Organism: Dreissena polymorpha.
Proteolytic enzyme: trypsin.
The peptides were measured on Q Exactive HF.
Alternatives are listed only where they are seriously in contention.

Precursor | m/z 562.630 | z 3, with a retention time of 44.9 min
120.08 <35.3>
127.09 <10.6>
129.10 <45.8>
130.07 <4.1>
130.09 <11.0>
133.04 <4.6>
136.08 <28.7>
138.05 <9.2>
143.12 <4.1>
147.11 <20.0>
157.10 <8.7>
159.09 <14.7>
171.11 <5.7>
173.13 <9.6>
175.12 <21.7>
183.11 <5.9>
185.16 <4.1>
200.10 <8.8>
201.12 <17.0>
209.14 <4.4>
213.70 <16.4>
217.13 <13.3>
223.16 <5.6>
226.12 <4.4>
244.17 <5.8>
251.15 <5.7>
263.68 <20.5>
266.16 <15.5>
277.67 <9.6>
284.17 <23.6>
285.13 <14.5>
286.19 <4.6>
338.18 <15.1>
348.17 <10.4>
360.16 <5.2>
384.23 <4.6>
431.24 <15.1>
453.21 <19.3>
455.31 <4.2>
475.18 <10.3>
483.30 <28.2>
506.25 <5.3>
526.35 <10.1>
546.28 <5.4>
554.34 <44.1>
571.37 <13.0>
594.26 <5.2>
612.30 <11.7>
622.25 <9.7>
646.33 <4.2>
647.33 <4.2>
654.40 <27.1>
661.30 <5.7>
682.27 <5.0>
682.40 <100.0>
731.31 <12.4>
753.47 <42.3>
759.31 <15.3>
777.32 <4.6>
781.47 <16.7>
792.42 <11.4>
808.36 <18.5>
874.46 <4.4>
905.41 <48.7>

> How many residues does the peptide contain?
15 residues long.

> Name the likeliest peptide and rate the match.
VRGAVAQVPFDDFHK
How sure: 99%

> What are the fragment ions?
m/z 682.40: b7
m/z 905.41: y7
m/z 129.10: y1-H2O
m/z 554.34: b6
m/z 753.47: a8
m/z 120.08: b2-NH3 2+
m/z 483.30: b5
m/z 654.40: a7
m/z 284.17: y2
m/z 147.11: y1
m/z 453.21: y7 2+
m/z 808.36: y6
m/z 781.47: b8
m/z 266.16: y2-H2O
m/z 759.31: int(PFDDFH)
m/z 431.24: y3
m/z 285.13: int(FH)
m/z 130.09: y1-NH3
m/z 475.18: int(PFDD)
m/z 526.35: a6
m/z 622.25: int(PFDDF)
m/z 277.67: b6 2+
m/z 200.10: int(AQ)
m/z 661.30: y5
m/z 171.11: int(AV)
m/z 360.16: int(PFD)
m/z 384.23: b4
m/z 455.31: a5
m/z 143.12: int(AV-CO)

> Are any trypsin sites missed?
n = 1; after R2.